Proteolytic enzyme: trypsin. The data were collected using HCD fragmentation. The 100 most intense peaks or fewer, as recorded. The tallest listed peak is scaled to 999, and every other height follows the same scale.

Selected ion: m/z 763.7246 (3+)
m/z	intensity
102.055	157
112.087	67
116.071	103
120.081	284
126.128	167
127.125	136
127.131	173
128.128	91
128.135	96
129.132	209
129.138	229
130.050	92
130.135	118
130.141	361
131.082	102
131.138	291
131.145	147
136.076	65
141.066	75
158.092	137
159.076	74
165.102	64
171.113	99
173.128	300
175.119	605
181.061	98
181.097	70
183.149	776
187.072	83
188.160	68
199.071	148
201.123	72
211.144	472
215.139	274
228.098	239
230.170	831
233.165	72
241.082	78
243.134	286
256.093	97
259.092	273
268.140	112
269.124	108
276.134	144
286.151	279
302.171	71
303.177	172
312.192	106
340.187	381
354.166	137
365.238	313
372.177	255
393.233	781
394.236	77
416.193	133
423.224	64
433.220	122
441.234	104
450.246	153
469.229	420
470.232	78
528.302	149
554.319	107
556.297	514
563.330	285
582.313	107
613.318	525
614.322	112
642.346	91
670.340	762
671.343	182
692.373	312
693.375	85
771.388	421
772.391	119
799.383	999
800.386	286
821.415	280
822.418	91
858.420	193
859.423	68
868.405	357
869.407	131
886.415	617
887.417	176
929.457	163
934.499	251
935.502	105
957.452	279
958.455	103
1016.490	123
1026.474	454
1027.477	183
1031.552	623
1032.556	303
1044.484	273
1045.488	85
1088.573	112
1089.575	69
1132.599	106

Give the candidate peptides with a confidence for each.
1. [+229.1629]-YYGGESASITPLEELFQR, probability 0.99

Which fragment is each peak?
175.119 is y1; 303.177 is y2; 450.246 is y3; 563.330 is y4; 692.373 is y5; 821.415 is y6; 934.499 is y7; 1031.552 is y8; 1132.599 is y9; 393.233 is b1; 556.297 is b2; 613.318 is b3; 670.340 is b4; 799.383 is b5; 886.415 is b6; 957.452 is b7; 1044.484 is b8; 158.092 is y1-NH3; 286.151 is y2-NH3; 433.220 is y3-NH3; 868.405 is b6-H2O; 1026.474 is b8-H2O; 365.238 is a1; 528.302 is a2; 642.346 is a4; 771.388 is a5; 858.420 is a6; 929.457 is a7; 1016.490 is a8; 131.082 is int(SA-CO); 141.066 is int(SA-H2O); 159.076 is int(SA); 173.128 is int(SI-CO); 183.149 is int(PL-CO); 187.072 is int(GE); 201.123 is int(SI); 211.144 is int(PL); 215.139 is int(IT); 241.082 is int(EE-H2O); 243.134 is int(LE); 259.092 is int(EE); 276.134 is int(FQ); 302.171 is int(SIT); 312.192 is int(ITP); 340.187 is int(PLE); 354.166 is int(LEE-H2O); 372.177 is int(LEE); 441.234 is int(TPLE); 469.229 is int(PLEE); 582.313 is int(PLEEL); 102.055 is Imm-E; 112.087 is Imm-R-NH3; 120.081 is Imm-F; 136.076 is Imm-Y; 230.170 is intact tag; 126.128 is reporter ion; 127.125 is reporter ion; 127.131 is reporter ion; 128.128 is reporter ion; 128.135 is reporter ion; 129.132 is reporter ion; 129.138 is reporter ion; 130.135 is reporter ion; 130.141 is reporter ion; 131.138 is reporter ion; 131.145 is reporter ion; 394.236 is b1 isotope; 470.232 is int(PLEE) isotope; 614.322 is b3 isotope; 671.343 is b4 isotope; 693.375 is y5 isotope; 772.391 is a5 isotope; 800.386 is b5 isotope; 822.418 is y6 isotope; 859.423 is a6 isotope; 869.407 is b6-H2O isotope; 887.417 is b6 isotope; 935.502 is y7 isotope; 958.455 is b7 isotope; 1027.477 is b8-H2O isotope; 1032.556 is y8 isotope; 1045.488 is b8 isotope

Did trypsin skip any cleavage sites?
The peptide contains none.

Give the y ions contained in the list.
y1, y2, y3, y4, y5, y6, y7, y8 and y9.

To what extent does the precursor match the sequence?
Error -0.3 ppm vs. calculated m/z 763.7249.